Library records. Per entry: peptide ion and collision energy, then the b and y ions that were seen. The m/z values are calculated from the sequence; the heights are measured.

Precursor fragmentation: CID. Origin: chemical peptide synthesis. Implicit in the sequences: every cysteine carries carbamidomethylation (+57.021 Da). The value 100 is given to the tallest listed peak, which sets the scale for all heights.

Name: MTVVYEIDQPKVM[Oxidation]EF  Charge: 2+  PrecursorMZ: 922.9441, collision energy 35
332.164 3 b3
431.232 5 b4
442.164 6 y3
541.233 5 y4
594.296 3 b5
652.831 1 b11++
669.328 4 y5
702.366 5 b12++
707.832 3 y11++
723.338 13 b6
757.366 19 y12++
766.380 100 y6
775.883 22 b13++
806.900 3 y13++
836.422 11 b7
840.405 36 b14++
857.424 2 y14++
894.439 20 y7
951.449 18 b8
1009.466 30 y8
1079.508 46 b9
1122.550 13 y9
1176.561 2 b10
1251.593 14 y10
1304.656 3 b11
1403.724 14 b12
1414.656 17 y11
1513.724 5 y12
1550.759 12 b13

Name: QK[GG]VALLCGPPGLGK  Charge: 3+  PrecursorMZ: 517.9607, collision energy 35
186.106 2 b2++
204.134 7 y2
235.640 1 b3++
284.676 9 y6++
313.187 15 y7++
317.218 2 y3
327.700 3 b5++
371.204 15 b2
374.240 2 y4
384.242 43 b6++
393.202 92 y8++
449.744 43 y9++
464.258 80 b7++
470.272 6 b3
471.293 9 y5
492.768 40 b8++
506.286 64 y10++
541.309 4 b4
541.805 6 y11++
568.345 45 y6
589.821 4 b10++
591.339 7 y12++
618.332 5 b11++
625.367 100 y7
654.393 19 b5
674.874 16 b12++
703.385 7 b13++
712.408 3 y13++
767.477 22 b6
785.397 48 y8
898.482 1 y9
927.508 4 b7
984.530 2 b8

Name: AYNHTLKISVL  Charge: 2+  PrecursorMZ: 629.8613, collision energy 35
231.170 7 y2
318.202 4 y3
349.151 3 b3
414.722 8 b7++
431.286 5 y4
455.790 27 y8++
471.264 27 b8++
486.210 25 b4
512.811 2 y9++
514.780 21 b9++
559.381 17 y5
564.314 100 b10++
587.257 17 b5
594.343 5 y10++
672.465 17 y6
700.341 40 b6
773.513 27 y7
828.436 22 b7
910.572 19 y8
941.520 33 b8
1028.552 17 b9
1127.621 3 b10

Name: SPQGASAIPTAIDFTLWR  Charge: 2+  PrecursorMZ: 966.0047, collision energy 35
441.209 2 b5
528.241 2 b6
575.330 2 y4
599.278 7 b7
712.362 23 b8
722.398 4 y5
837.425 5 y6
873.962 2 y16++
950.509 2 y7
1021.547 2 y8
1094.584 2 b12
1122.594 1 y9
1209.611 2 b13
1219.647 100 y10
1332.731 15 y11
1356.679 1 b14
1403.768 6 y12
1490.800 7 y13
1618.859 2 y15

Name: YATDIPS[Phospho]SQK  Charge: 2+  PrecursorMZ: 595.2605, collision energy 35
235.108 22 b2
275.171 2 y2
336.155 10 b3
362.203 3 y3
451.182 13 b4
478.210 13 y8++
513.729 2 y9++
529.202 25 y4
564.266 83 b5
626.255 100 y5
661.319 2 b6
739.339 16 y6
854.366 15 y7
955.413 35 y8
1026.450 3 y9
1043.408 2 b9

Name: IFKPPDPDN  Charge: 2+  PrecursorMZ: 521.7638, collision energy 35
261.160 28 b2
345.140 12 y3
389.255 5 b3
455.737 6 b8++
465.222 4 y8++
486.307 1 b4
557.220 2 y5
654.273 33 y6
698.387 14 b6
782.368 100 y7
910.467 5 b8
929.436 12 y8

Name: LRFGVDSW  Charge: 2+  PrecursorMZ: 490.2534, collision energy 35
205.097 55 y1
270.192 38 b2
292.129 39 y2
388.208 7 b7++
407.156 17 y3
417.261 6 b3
433.711 1 y7++
474.282 8 b4
506.225 4 y4
563.246 2 y5
573.351 57 b5
688.378 50 b6
710.314 48 y6
775.410 100 b7
866.416 1 y7

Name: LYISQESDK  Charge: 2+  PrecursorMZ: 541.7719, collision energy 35
262.140 1 y2
277.155 43 b2
349.172 3 y3
390.239 12 b3
403.698 4 y7++
477.271 3 b4
478.214 5 y4
485.230 2 y8++
605.329 2 b5
606.273 7 y5
693.305 49 y6
734.372 2 b6
806.389 100 y7
821.404 1 b7
936.431 2 b8
969.452 4 y8

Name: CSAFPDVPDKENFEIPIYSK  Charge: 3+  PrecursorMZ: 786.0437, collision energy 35
248.070 2 b2
319.107 13 b3
397.208 2 y3
466.175 10 b4
555.795 1 y9++
607.345 23 y5
678.255 3 b6
680.796 3 b12++
684.364 5 y11++
720.429 11 y6
741.877 3 y12++
754.330 3 b13++
777.324 9 b7
790.404 4 y13++
818.851 2 b14++
839.938 10 y14++
849.472 9 y7
874.376 1 b8
875.393 2 b15++
897.451 3 y15++
923.919 1 b16++
945.978 100 y16++
980.461 2 b17++
989.403 2 b9
996.540 8 y8
1019.512 11 y17++
1055.031 6 y18++
1061.993 2 b18++
1098.547 2 y19++
1579.800 2 y13

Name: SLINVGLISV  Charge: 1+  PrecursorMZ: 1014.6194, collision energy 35
428.250 1 b4
431.286 2 y4
488.308 2 y5
527.319 9 b5
584.340 7 b6
587.376 5 y6
697.424 30 b7
701.419 10 y7
810.508 100 b8
814.503 5 y8
897.540 47 b9

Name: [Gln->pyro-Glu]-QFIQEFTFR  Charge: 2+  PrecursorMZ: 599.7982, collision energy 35
175.119 5 y1
259.108 2 b2
322.187 51 y2
372.192 36 b3
414.206 30 y6++
423.235 97 y3
470.748 43 y7++
500.250 36 b4
544.282 2 y8++
570.303 94 y4
629.293 66 b5
699.346 100 y5
776.361 43 b6
827.405 46 y6
877.409 35 b7
940.489 2 y7
1024.477 2 b8